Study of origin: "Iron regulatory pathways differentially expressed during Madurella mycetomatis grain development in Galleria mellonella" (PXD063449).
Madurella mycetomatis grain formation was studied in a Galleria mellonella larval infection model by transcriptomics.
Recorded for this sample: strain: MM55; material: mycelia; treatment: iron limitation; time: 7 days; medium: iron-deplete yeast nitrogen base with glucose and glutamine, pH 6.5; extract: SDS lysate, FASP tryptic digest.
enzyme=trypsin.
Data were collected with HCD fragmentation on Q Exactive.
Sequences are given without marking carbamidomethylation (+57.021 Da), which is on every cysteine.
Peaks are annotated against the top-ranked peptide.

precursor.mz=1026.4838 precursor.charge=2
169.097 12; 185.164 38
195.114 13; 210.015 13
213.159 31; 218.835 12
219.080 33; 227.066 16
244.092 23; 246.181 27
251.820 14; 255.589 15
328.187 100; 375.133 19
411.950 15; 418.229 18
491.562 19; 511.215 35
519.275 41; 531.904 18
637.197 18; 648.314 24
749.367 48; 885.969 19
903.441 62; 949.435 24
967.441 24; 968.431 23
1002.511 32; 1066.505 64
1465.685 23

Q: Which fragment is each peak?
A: a2 = 185.164, b2 = 213.159, internal-AM(+15.99) = 219.080, internal-QD = 244.092, y2 = 246.181, b3 = 328.187, internal-DMQ = 375.133, y4 = 418.229, y5 = 519.275, y6 = 648.314, y7 = 749.367, y9-CH4SO = 903.441, y9-H2O = 949.435, y9 = 967.441, y18-NH3++ = 968.431, y10-CH4SO = 1002.511, y10 = 1066.505, y14 = 1465.685

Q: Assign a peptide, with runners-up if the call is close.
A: VLDMQDGNIVAM(+15.99)TETGDVK
Probability: 0.99
Competing matches: none in contention

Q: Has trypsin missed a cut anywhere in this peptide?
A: Count: 0.